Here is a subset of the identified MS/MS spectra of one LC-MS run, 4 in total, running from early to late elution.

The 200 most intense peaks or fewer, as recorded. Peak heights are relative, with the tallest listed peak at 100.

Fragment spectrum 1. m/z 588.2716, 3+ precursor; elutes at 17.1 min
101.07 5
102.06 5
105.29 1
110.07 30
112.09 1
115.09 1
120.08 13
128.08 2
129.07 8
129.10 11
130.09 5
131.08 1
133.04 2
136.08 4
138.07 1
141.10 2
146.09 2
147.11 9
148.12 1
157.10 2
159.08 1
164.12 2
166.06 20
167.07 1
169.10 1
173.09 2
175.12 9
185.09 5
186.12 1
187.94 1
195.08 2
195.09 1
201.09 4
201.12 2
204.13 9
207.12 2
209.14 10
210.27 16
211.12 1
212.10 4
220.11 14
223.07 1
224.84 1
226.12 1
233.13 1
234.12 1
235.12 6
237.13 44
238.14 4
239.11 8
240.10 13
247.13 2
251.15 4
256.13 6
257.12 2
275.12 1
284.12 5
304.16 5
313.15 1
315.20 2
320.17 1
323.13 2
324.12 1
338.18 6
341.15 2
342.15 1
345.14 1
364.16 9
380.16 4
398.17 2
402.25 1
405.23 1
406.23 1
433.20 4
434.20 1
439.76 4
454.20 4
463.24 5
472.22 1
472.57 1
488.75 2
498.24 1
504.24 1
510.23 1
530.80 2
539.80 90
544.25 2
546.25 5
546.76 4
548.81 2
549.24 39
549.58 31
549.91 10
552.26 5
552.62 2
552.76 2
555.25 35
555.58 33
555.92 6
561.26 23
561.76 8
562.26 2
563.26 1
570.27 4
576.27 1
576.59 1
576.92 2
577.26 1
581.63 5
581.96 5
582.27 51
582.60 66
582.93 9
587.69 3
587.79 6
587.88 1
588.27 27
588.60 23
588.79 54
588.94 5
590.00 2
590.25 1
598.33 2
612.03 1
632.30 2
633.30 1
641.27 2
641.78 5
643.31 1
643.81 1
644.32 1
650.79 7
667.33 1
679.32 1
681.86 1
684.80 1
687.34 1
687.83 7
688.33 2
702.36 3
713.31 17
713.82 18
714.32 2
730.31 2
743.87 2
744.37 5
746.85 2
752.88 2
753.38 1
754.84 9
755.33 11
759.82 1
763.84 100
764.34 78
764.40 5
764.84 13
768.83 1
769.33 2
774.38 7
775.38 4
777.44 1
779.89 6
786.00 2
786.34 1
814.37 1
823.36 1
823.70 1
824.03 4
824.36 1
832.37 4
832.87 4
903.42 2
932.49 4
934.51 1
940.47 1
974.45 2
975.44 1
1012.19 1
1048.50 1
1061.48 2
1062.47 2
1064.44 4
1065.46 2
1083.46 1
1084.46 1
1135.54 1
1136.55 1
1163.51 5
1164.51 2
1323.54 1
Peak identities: 147.11 (y1 +K) | 204.13 (y2 +G) | 364.16 (y3 +C[+57.0215]) | 463.24 (y4 +V) | 1083.46 (y9) | 684.80 (y11²⁺ +ER) | 713.31 (y12²⁺ +G) | 763.84 (y13²⁺ +T) | 832.37 (y14²⁺ +H) | 555.25 (y14³⁺) | 237.13 (b2 +VH) | 338.18 (b3 +T) | 940.47 (b8) | 650.79 (b11²⁺ +AC[+57.0215]E) | 129.10 (y1-H2O) | 130.09 (y1-NH3) | 186.12 (y2-H2O) | 1065.46 (y9-H2O) | 754.84 (y13-H2O²⁺) | 320.17 (b3-H2O) | 641.78 (b11-H2O²⁺) | 209.14 (a2) | 582.27 (precursor-H2O³⁺) | 582.60 (precursor-NH3³⁺) | 588.27 (precursor³⁺) | 131.08 (int(TG-CO)) | 159.08 (int(TG)) | 211.12 (int(HT-CO)) | 239.11 (int(HT)) | 102.06 (imm. E) | 110.07 (imm. H) | 112.09 (imm. R-NH3) | 133.04 (imm. C(cam)) | 136.08 (imm. Y) | 148.12 (y1+i) | 238.14 (b2+i) | 555.58 (y14³⁺+i) | 555.92 (y14³⁺+2i) | 582.93 (precursor-NH3³⁺+i) | 588.60 (precursor³⁺+i) | 588.94 (precursor³⁺+2i) | 713.82 (y12²⁺+i) | 714.32 (y12²⁺+2i) | 755.33 (y13-H2O²⁺+i) | 764.34 (y13²⁺+i) | 764.84 (y13²⁺+2i) | 832.87 (y14²⁺+i) | 1084.46 (y9+i)
Hits:
- VHTGERPYAC[+57.0215]EVC[+57.0215]GK - 99%

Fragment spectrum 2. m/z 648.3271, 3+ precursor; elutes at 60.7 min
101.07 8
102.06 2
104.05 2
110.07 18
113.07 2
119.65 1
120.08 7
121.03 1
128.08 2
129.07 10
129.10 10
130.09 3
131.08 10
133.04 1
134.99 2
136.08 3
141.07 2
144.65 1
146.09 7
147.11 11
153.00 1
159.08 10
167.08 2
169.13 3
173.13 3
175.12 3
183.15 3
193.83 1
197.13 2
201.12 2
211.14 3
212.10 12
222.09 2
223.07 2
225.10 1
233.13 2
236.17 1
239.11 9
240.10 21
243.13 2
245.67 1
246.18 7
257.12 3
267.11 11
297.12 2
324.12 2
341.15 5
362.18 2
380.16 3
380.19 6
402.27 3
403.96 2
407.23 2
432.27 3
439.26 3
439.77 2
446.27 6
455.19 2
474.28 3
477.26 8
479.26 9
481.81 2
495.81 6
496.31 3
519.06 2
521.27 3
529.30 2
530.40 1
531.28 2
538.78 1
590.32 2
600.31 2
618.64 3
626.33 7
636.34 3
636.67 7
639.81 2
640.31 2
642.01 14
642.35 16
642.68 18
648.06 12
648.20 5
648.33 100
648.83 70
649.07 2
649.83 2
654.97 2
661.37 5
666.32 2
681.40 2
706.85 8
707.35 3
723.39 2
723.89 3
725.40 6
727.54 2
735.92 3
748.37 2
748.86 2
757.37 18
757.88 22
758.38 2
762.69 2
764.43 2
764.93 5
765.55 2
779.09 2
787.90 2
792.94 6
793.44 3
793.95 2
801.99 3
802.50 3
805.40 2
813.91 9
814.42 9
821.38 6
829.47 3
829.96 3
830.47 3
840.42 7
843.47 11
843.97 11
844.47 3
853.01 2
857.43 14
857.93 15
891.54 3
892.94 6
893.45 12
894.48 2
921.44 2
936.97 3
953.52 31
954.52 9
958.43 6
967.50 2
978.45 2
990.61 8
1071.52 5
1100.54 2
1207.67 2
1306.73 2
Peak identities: 147.11 (y1 +K) | 407.23 (y3 +PY) | 521.27 (y4 +N) | 821.38 (y7 +NAD) | 958.43 (y8 +H) | 1071.52 (y9 +I) | 706.85 (y12²⁺ +NQV) | 757.37 (y13²⁺ +T) | 813.91 (y14²⁺ +L) | 857.43 (y15²⁺ +S) | 892.94 (y16²⁺ +A) | 159.08 (b2 +AS) | 531.28 (b6) | 129.10 (y1-H2O) | 130.09 (y1-NH3) | 748.37 (y13-H2O²⁺) | 748.86 (y13-NH3²⁺) | 805.40 (y14-NH3²⁺) | 141.07 (b2-H2O) | 212.10 (b3-H2O) | 131.08 (a2) | 648.33 (precursor³⁺) | 101.07 (imm. Q) | 110.07 (imm. H) | 136.08 (imm. Y) | 707.35 (y12²⁺+i) | 757.88 (y13²⁺+i) | 758.38 (y13²⁺+2i) | 814.42 (y14²⁺+i) | 857.93 (y15²⁺+i)
Hits:
- ASASLTNQVIHNADNPYK - 99%

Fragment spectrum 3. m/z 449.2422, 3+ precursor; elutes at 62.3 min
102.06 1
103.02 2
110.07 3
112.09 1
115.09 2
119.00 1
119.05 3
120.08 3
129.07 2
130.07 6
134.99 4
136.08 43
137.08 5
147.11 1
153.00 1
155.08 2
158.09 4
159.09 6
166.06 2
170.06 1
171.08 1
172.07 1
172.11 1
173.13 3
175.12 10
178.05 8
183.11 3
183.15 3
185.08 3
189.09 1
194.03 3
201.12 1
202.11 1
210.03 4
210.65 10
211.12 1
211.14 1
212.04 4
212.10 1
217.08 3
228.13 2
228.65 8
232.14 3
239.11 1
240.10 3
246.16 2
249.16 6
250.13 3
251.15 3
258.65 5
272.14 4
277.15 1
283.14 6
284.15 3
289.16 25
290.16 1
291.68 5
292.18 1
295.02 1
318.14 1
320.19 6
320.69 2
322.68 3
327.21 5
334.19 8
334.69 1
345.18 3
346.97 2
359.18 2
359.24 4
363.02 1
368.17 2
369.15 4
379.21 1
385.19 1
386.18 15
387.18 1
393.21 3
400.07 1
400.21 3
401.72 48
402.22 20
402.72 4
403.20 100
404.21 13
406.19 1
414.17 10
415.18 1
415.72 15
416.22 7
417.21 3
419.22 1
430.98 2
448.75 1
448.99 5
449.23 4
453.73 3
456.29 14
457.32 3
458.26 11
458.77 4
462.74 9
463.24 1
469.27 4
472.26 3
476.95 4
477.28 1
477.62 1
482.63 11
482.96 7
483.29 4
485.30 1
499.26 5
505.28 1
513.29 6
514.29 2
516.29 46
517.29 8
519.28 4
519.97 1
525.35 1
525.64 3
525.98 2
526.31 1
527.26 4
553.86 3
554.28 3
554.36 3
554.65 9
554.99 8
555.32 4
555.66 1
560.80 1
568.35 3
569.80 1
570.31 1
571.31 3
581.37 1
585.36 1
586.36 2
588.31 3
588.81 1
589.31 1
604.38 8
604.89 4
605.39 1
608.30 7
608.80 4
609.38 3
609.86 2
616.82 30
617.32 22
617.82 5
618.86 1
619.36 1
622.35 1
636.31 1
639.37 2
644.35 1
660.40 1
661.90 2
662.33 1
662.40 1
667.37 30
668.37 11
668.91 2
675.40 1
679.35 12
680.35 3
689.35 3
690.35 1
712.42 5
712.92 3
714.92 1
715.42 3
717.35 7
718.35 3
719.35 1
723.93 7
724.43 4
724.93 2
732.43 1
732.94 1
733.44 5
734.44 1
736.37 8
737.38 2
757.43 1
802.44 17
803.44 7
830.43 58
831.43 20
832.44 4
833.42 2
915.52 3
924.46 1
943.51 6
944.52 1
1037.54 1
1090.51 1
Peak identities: 175.12 (y1 +R) | 232.14 (y2 +G) | 289.16 (y3 +G) | 403.20 (y4 +N) | 202.11 (y4²⁺) | 516.29 (y5 +L) | 258.65 (y5²⁺) | 679.35 (y6 +Y) | 736.37 (y7 +G) | 833.42 (y8 +P) | 417.21 (y8²⁺) | 588.31 (y10²⁺ +RW) | 616.82 (y11²⁺ +G) | 327.21 (b3 +LGR) | 513.29 (b4 +W) | 667.37 (b6 +PG) | 334.19 (b6²⁺) | 830.43 (b7 +Y) | 415.72 (b7²⁺) | 943.51 (b8 +L) | 472.26 (b8²⁺) | 158.09 (y1-NH3) | 272.14 (y3-NH3) | 385.19 (y4-H2O) | 386.18 (y4-NH3) | 499.26 (y5-NH3) | 250.13 (y5-NH3²⁺) | 662.33 (y6-NH3) | 608.30 (y11-NH3²⁺) | 485.30 (a4) | 639.37 (a6) | 802.44 (a7) | 915.52 (a8) | 155.08 (int(PG)) | 172.07 (int(NG)) | 228.13 (int(LN)) | 249.16 (int(YL-CO)) | 277.15 (int(YL)) | 318.14 (int(PGY)) | 400.21 (int(GRW)) | 112.09 (imm. R-NH3) | 136.08 (imm. Y) | 159.09 (imm. W) | 137.08 (imm. Y+i) | 290.16 (y3+i) | 334.69 (b6²⁺+i) | 387.18 (y4-NH3+i) | 404.21 (y4+i) | 416.22 (b7²⁺+i) | 514.29 (b4+i) | 517.29 (y5+i) | 588.81 (y10²⁺+i) | 589.31 (y10²⁺+2i) | 608.80 (y11-NH3²⁺+i) | 617.32 (y11²⁺+i) | 617.82 (y11²⁺+2i) | 668.37 (b6+i) | 680.35 (y6+i) | 737.38 (y7+i) | 803.44 (a7+i) | 831.43 (b7+i) | 832.44 (b7+2i) | 944.52 (b8+i)
Hits:
- LGRWPGYLNGGR - 99%

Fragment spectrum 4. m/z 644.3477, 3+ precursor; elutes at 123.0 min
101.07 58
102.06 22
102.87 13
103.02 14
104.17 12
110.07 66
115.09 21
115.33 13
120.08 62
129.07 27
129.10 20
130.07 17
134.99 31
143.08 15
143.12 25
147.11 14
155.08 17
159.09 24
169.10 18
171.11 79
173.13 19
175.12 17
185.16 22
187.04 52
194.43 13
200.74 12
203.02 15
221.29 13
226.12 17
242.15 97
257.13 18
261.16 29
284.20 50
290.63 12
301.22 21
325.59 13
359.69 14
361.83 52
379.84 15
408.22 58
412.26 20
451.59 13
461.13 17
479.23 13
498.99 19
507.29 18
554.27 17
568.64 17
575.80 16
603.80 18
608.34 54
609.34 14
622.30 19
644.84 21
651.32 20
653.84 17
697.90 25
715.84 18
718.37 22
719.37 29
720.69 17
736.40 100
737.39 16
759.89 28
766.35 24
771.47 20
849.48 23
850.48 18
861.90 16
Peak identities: 147.11 (y1 +K) | 261.16 (y2 +N) | 408.22 (y3 +F) | 507.29 (y4 +V) | 608.34 (y5 +T) | 736.40 (y6 +Q) | 849.48 (y7 +I) | 759.89 (y13²⁺) | 171.11 (b2 +AV) | 284.20 (b3 +L) | 412.26 (b4 +Q) | 129.10 (y1-H2O) | 719.37 (y6-NH3) | 359.69 (y6-H2O²⁺) | 143.12 (a2) | 101.07 (imm. Q) | 102.06 (imm. E) | 120.08 (imm. F) | 609.34 (y5+i) | 850.48 (y7+i)
Hits:
- AVLQPSINEEIQTVFNK picked at isotope +1 - 90%

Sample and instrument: Species: Homo sapiens. Recorded for this sample: strain: U2OS; material: cells; method: Q Exactive HF. Enzymatic digestion was performed using trypsin. Precursor fragmentation: HCD.